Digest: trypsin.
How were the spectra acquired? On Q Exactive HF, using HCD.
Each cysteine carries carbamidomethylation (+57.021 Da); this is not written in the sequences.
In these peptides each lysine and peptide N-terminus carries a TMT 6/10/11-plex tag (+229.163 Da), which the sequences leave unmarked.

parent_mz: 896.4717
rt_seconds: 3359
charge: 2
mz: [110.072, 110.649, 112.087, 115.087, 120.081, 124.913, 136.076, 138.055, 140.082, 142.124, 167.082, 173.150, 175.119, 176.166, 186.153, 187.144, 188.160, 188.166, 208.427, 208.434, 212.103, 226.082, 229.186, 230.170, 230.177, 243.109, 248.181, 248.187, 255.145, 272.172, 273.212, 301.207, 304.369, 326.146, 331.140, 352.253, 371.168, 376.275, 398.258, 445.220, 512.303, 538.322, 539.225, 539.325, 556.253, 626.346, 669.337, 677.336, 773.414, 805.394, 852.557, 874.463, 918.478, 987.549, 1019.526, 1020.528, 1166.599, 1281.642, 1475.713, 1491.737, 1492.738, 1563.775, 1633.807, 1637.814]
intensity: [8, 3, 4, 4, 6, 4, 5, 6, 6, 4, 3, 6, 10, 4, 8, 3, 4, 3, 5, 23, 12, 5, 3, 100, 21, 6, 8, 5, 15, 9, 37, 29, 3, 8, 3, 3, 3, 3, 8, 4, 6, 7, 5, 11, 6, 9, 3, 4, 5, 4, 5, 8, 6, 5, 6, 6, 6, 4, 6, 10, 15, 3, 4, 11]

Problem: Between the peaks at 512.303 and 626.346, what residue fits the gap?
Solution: Gap: 114.043 | Match: asparagine (N) | Residue mass: 114.043

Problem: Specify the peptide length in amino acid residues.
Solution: The peptide is 13 residues long.

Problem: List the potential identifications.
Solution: APNNFTIQNQYPR
ID confidence: 0.99

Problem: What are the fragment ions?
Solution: y1+ = 175.119; y2+ = 272.172; y5+ = 677.336; y6+ = 805.394; y7+ = 918.478; y8+ = 1019.526; y9+ = 1166.599; y12+ = 1491.737; b1+ = 301.207; b2+ = 398.258; b3+ = 512.303; b4+ = 626.346; b5+ = 773.414; b6+ = 874.463; b7+ = 987.549; y2-NH3+ = 255.145; a1+ = 273.212; int. PNN = 326.146; int. QNQ = 371.168; imm R-NH3 = 112.087; imm F = 120.081; imm Y = 136.076; cleaved tag = 230.170; y8+ isotope = 1020.528; y12+ isotope = 1492.738

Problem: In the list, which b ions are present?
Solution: b1, b2, b3, b4, b5, b6 and b7.

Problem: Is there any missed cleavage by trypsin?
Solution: Missed sites: 0.

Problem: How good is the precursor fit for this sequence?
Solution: Taking 896.4706 as the calculated m/z, the error equals +1.2 ppm.